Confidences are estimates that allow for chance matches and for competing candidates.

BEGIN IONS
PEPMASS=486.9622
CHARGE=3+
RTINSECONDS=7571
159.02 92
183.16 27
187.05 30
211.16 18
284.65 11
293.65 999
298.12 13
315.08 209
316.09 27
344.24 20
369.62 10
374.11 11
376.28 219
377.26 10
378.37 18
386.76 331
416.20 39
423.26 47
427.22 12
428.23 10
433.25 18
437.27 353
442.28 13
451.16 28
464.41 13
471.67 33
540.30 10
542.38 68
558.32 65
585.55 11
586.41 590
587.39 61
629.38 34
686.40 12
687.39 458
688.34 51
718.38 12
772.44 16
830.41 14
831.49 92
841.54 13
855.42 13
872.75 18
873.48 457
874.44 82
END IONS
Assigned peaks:
| m/z | ion |
|---|---|
| 159.02 | immonium W |
| 293.65 | y3++ |
| 344.24 | b4++ |
| 376.28 | y1 |
| 377.26 | y1 isotope |
| 386.76 | y4++ |
| 437.27 | b5++ |
| 451.16 | y5++ |
| 558.32 | b3 |
| 586.41 | y3 |
| 587.39 | y3 isotope |
| 687.39 | b4 |
| 688.34 | b4 isotope |
| 873.48 | b5 |
| 874.44 | b5 isotope |
Likeliest peptide: (+229.16)-QSIEWPLK(+229.16), 98%
Molecular formula: C63[13C]8H113N13[15N]2O17; Theoretical neutral mass: 1457.8648 Da; Share of listed intensity explained: 81%; Backbone bonds with an ion: 4 of 7; Taxon: Homo sapiens

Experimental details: The sample material stems from Homo sapiens. Conditions of this sample: run type: fraction series; strain: Jurkat; material: cells; health: T-cell acute lymphoblastic leukemia cell line; time: 4 hours; tmt channels: vehicle (DMSO) x3, ALV1 1 µM, ALV2 1 µM; fraction: 2. Digestion enzyme: trypsin. Measured on Orbitrap Fusion Lumos (CID). Fragments were measured at unit resolution, so match them within 0.5 m/z.